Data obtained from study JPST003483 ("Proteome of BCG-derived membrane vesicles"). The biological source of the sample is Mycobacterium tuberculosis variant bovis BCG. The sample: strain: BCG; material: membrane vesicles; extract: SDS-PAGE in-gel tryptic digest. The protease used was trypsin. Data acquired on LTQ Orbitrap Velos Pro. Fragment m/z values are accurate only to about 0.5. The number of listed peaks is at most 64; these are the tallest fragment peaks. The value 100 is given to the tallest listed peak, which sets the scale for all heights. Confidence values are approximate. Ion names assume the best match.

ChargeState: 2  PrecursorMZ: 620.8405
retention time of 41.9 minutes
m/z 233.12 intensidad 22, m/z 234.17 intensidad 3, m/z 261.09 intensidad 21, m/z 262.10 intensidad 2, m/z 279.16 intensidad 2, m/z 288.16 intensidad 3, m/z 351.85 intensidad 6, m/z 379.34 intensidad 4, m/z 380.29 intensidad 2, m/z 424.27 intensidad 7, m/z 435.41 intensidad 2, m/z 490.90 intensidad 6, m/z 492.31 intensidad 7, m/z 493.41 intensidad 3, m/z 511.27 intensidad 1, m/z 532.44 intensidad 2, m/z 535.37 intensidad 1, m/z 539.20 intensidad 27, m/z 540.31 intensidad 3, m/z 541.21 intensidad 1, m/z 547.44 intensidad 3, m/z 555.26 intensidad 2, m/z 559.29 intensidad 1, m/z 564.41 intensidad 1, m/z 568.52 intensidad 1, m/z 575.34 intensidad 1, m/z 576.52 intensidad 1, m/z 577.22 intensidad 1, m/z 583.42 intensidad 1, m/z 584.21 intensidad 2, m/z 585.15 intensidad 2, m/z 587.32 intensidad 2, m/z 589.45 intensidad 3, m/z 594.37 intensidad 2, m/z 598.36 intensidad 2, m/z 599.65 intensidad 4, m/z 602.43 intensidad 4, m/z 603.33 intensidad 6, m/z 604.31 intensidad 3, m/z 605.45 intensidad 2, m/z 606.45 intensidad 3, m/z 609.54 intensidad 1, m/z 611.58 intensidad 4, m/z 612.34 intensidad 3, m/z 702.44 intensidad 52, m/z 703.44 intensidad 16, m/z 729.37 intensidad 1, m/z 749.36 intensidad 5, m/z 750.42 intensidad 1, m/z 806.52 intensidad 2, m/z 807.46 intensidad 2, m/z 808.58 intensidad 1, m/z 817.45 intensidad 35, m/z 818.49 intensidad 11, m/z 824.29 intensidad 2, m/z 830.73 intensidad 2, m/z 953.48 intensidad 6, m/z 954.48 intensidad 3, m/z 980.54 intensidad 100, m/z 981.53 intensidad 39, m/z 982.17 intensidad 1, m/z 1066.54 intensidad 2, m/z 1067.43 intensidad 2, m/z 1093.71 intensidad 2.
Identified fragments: y2 at 288.16, y4 at 492.31, y6 at 702.44, y6++ at 351.85, y7 at 817.45, y8 at 980.54, y8++ at 490.90, y9++ at 547.44, b2 at 261.09, b3 at 424.27, b4 at 539.20, b6 at 749.36, b8 at 953.48, y5-H2O at 587.32, a2 at 233.12, y4 isotope at 493.41, b4 isotope at 540.31, y6 isotope at 703.44, b6 isotope at 750.42, y7 isotope at 818.49, b8 isotope at 954.48, y8 isotope at 981.53
Interpretation: FLYDPLGFLR 99%
Modified residues: none; Molecular formula: C62H89N13O14; Error: +1.0 ppm; Bond coverage: 6 of 9; Protein match: Fatty-acid--CoA ligase FadD34 (fadD34, A0A2I7W2N2); Taxon: Mycobacterium tuberculosis; Order not shown by the fragments: P5-L6, G7-F8, L9-R10